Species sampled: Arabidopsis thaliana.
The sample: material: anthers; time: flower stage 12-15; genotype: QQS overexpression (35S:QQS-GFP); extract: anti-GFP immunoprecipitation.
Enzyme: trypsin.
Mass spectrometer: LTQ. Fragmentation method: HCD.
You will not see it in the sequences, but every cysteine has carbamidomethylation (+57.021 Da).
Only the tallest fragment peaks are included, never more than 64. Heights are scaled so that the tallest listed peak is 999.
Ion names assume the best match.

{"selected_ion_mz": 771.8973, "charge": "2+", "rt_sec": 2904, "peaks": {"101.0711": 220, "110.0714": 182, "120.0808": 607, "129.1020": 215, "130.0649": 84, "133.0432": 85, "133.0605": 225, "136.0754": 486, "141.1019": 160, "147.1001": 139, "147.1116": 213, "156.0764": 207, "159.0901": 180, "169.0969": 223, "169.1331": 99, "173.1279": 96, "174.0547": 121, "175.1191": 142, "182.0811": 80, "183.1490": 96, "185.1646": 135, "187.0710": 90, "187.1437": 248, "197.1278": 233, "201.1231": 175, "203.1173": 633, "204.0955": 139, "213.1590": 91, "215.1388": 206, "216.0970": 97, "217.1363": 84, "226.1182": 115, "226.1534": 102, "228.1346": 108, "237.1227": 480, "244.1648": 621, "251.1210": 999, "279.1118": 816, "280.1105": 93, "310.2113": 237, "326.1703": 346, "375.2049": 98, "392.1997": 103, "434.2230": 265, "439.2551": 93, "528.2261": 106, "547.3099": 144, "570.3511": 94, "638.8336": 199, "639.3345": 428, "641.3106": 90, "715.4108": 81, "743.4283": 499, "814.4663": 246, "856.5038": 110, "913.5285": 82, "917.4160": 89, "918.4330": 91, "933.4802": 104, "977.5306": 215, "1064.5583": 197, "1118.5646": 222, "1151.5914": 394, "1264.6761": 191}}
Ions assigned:
147.11: y1
434.22: y4
547.31: y5
743.43: y7
814.47: y8
977.53: y9
1064.56: y10
1151.59: y11
1264.68: y12
279.11: b2
392.20: b3
129.10: y1-H2O
251.12: a2
310.21: internal PVI
120.08: immonium F
136.08: immonium Y
Ranked matches:
1. FMLSSYAPVISAEK (0.99)
Precursor error: +0.1 ppm; Matched intensity: 41%; Order not fixed by the main ion series: F1-M2, P8-V9, S11-E13